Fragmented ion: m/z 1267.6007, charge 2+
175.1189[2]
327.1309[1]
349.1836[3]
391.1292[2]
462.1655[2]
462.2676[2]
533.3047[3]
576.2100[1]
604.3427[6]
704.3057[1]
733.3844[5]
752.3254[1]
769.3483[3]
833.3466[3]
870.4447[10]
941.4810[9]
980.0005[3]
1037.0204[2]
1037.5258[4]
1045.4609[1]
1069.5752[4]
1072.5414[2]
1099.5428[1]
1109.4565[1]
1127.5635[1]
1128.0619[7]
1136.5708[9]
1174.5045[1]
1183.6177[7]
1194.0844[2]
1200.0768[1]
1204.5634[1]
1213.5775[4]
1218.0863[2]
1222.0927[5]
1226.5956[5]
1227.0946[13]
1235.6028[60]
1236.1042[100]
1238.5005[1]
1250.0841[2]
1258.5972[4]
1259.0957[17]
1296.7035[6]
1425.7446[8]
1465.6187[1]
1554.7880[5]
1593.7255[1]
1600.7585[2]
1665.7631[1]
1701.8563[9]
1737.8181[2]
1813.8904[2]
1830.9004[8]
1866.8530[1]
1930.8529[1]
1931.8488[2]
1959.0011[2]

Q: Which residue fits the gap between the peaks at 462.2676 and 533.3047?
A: With a residue mass of 71.0371, alanine (A) matches the gap of 71.0371.

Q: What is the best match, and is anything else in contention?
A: M(ox)DQANKEFEELNKAHEAALSSR (confidence 99%)

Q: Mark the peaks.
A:
| m/z | ion |
|---|---|
| 175.1189 | y1 |
| 349.1836 | y3 |
| 462.2676 | y4 |
| 533.3047 | y5 |
| 604.3427 | y6 |
| 733.3844 | y7 |
| 870.4447 | y8 |
| 941.4810 | y9 |
| 1069.5752 | y10 |
| 1183.6177 | y11 |
| 1296.7035 | y12 |
| 1425.7446 | y13 |
| 1554.7880 | y14 |
| 1701.8563 | y15 |
| 1830.9004 | y16 |
| 1959.0011 | y17 |
| 980.0005 | y17^2 |
| 1037.0204 | y18^2 |
| 1072.5414 | y19^2 |
| 1136.5708 | y20^2 |
| 1194.0844 | y21^2 |
| 391.1292 | b3 |
| 462.1655 | b4 |
| 576.2100 | b5 |
| 704.3057 | b6 |
| 833.3466 | b7 |
| 1109.4565 | b9 |
| 1238.5005 | b10 |
| 1465.6187 | b12 |
| 1593.7255 | b13 |
| 1930.8529 | b16 |
| 1127.5635 | y20-H2O^2 |
| 327.1309 | b3-CH4SO |
| 769.3483 | b7-CH4SO |
| 1045.4609 | b9-CH4SO |
| 1174.5045 | b10-CH4SO |
| 1600.7585 | b14-CH4SO |
| 1737.8181 | b15-CH4SO |
| 1866.8530 | b16-CH4SO |
| 1235.6028 | precursor-CH4SO^2 |
| 1258.5972 | precursor-H2O^2 |
| 1259.0957 | precursor-NH3^2 |
| 1037.5258 | y18^2 isotope |
| 1236.1042 | precursor-CH4SO^2 isotope |
| 1931.8488 | b16 isotope |

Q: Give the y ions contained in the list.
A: y1, y3, y4, y5, y6, y7, y8, y9, y10, y11, y12, y13, y14, y15, y16, y17, y18, y19, y20 and y21.

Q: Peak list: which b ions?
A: b3, b4, b5, b6, b7, b9, b10, b12, b13 and b16.